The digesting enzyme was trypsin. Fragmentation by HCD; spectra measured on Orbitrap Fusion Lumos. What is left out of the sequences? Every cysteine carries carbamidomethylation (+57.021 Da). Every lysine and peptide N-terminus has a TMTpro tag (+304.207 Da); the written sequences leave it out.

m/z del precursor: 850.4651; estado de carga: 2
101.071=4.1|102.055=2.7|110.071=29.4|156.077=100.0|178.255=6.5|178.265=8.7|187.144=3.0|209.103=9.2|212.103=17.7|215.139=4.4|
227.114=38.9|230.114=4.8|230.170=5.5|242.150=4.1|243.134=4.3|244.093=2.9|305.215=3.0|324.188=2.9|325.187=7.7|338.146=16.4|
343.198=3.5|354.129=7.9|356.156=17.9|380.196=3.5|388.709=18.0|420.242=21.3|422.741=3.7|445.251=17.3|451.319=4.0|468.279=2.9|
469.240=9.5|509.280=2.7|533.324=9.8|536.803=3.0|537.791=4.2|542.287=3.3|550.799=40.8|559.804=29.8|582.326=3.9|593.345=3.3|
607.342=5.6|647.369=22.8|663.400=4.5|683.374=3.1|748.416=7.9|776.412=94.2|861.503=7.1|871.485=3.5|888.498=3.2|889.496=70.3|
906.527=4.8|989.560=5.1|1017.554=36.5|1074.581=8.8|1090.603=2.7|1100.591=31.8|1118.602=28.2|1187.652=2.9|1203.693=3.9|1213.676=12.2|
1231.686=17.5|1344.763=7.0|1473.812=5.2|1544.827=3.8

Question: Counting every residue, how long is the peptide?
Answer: A total of 12 residues.

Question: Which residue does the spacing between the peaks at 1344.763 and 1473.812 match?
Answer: Measured gap 129.049 versus residue mass 129.043: a match to glutamate (E).

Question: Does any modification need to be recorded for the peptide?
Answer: No, nothing to report.

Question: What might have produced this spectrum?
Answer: {"DLNELQTLIEAH": 0.99}

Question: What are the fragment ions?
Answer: Q immonium at 101.071, E immonium at 102.055, H immonium at 110.071, y1 at 156.077, int. TL-CO at 187.144, y2-H2O at 209.103, int. QT-H2O at 212.103, int. TL at 215.139, y2 at 227.114, int. QT at 230.114, int. LQ at 242.150, int. EL at 243.134, int. NE at 244.093, tag ion at 305.215, int. LQT-H2O at 325.187, y3-H2O at 338.146, int. LQT at 343.198, y3 at 356.156, b1 at 420.242, y4 at 469.240, b2 at 533.324, y5 at 582.326, b3 at 647.369, y6 at 683.374, a4 at 748.416, b4 at 776.412, a5 at 861.503, b5-H2O at 871.485, b5 at 889.496, a6 at 989.560, b6 at 1017.554, a7 at 1090.603, b7-H2O at 1100.591, b7 at 1118.602, a8 at 1203.693, b8-H2O at 1213.676, b8 at 1231.686, b9 at 1344.763, b10 at 1473.812

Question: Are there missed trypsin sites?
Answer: No missed cleavages.

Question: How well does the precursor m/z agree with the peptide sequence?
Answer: Error in ppm: +2.6 (calculated m/z 850.4629).

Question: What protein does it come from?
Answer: Troponin T, cardiac muscle (Tnnt2, P50752), residues 111 to 122.